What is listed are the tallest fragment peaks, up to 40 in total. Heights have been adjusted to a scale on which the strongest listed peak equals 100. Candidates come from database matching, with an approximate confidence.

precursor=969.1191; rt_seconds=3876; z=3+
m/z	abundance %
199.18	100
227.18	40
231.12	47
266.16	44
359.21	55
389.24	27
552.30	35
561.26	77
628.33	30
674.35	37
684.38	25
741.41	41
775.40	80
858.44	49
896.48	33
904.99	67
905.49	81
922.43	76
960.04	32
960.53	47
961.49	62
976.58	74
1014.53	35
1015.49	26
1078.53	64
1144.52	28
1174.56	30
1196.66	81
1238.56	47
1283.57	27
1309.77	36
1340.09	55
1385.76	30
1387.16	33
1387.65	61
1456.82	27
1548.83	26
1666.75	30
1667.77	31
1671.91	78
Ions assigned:
- 359.21: y3 +SPR
- 561.26: y5 +SD
- 674.35: y6 +I
- 775.40: y7 +T
- 922.43: y8 +M(ox)
- 1078.53: y10 +GV
- 1238.56: y11 +C(cam)
- 1666.75: y15
- 1340.09: y23(2+)
- 227.18: b2 +II
- 1667.77: b14
- 858.44: y8-CH4SO
- 1014.53: y10-CH4SO
- 1174.56: y11-CH4SO
- 199.18: a2
Proposed sequence: IINDYEEFSKGEELC(cam)GVM(ox)TISDSPR
Confidence in the match: strong, 90%
Not ruled out: -
Modifications: carbamidomethylation on C15 and oxidation on M18
Theoretical neutral mass: 2904.3157 Da
Mass error: +6.8 ppm
Bond coverage: 9 of 24
Probably mixed in: KHSQFIGYPITLYLEK [z=2] - b2 266.16, y3 389.24, y4 552.30, b6 741.41, b8 961.49, y8 976.58, y10 1196.66, b12 1385.76, y12 1456.82, b13 1548.83, y14 1671.91

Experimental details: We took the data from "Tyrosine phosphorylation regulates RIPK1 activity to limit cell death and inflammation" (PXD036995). The biological material was derived from Homo sapiens. Experimental condition: strain: HEK293T; material: cells; genotype: overexpression of Flag-tagged human RIPK1; treatment: anti-Flag pull-down of Flag-RIPK1; extract: anti-Flag immunoprecipitate, in-gel tryptic digest. The peptides result from digestion with trypsin. MS2 spectra: HCD, acquired on Orbitrap Fusion.